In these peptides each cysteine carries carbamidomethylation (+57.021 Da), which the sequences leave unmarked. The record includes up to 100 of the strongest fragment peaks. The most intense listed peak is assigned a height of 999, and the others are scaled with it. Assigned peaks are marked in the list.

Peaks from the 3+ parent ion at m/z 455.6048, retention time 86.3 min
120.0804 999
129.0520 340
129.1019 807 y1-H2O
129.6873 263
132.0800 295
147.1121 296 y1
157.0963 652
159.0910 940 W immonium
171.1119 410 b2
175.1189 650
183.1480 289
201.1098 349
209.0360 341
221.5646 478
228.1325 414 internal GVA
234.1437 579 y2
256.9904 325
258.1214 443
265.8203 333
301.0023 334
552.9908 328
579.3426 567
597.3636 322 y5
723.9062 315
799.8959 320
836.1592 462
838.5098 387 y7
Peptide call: IGVAWLQHLLSK
Probability: 0.90
Mods: none
Chemical formula: C65H105N17O15
Monoisotopic mass: 1363.7976 Da
Error: -3.7 ppm
Explained intensity: 34%
Cleavages seen: 5 of 11
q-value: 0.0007
Protein: Putative Helicase (NITMOv2_3343, A0A0K2GFK9)
Measured neutral mass: 1363.793 Da

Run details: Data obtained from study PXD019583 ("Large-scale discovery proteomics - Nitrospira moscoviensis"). This sample is of Nitrospira moscoviensis origin. Cleaved with trypsin. Mass spectrometer: Q Exactive.